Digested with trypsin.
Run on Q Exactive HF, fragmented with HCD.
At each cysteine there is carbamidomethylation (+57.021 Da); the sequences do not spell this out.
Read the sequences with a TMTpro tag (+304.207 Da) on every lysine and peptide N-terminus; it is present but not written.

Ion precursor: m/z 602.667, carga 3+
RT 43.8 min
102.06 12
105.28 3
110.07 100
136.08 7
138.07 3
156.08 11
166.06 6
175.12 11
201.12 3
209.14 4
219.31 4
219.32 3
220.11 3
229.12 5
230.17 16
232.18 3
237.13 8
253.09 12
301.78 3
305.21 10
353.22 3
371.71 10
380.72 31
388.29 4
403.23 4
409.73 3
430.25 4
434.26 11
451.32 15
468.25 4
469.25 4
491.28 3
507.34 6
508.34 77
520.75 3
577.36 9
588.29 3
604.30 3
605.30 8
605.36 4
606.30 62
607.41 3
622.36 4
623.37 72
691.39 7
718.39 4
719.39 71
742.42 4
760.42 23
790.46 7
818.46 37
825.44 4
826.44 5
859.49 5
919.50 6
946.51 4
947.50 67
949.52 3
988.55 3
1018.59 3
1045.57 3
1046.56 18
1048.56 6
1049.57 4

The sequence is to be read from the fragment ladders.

Precursor: m/z 602.667; charge: 3+; neutral mass: 1804.979 Da.

y series, C-terminal end first, starting from the mass of water plus a proton (19.018):
y1 451.32: +432.30 = K(+304.21)
y2 508.34: +57.02 = G
y3 623.37: +115.03 = possibly D
y4 760.42: +137.05 = H
y5 859.49: +99.07 = V
From the final y ion to the full peptide (MH+): 946.50 = a gap of unknown composition

b series, read from the N-terminus, starting from a proton (1.007):
b1 434.26: +433.25 = E with the terminal +304.21
b2 491.28: +57.02 = G
b3 606.30: +115.02 = D
b4 719.39: +113.09 = L/I
b5 818.46: +99.07 = V
b6 947.50: +129.04 = E
b7 1046.56: +99.06 = V

From these steps alone: EGDLVEVH(115.03 Da)GK. Mass does not tell L from I, so L stands for either.

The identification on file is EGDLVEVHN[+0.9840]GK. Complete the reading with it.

115.03: N[+0.9840], 115.027 by calculation
The peptide's calculated mass is 1804.982 Da.

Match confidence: firm, 99%
Marked peaks: imm(H) at 110.07; y_2 at 508.34; y_3 at 623.37; b_4 at 719.39; b_6 at 947.50; b_3 at 606.30; b_5 at 818.46; y_4++ at 380.72; y_4 at 760.42; b_7 at 1046.56; y_1 at 451.32; int. HN[+0.9840] at 253.09; imm(E) at 102.06; b_1 at 434.26; whole tag at 305.21; int. VH at 237.13; a_4 at 691.39; a_5 at 790.46; a_6 at 919.50; y_5 at 859.49; int. DL at 229.12; y_4-H2O at 742.42; int. VH-CO at 209.14; y_5++ at 430.25; y_3-H2O at 605.36; b_2 at 491.28; int. DL-CO at 201.12; b_3-H2O at 588.29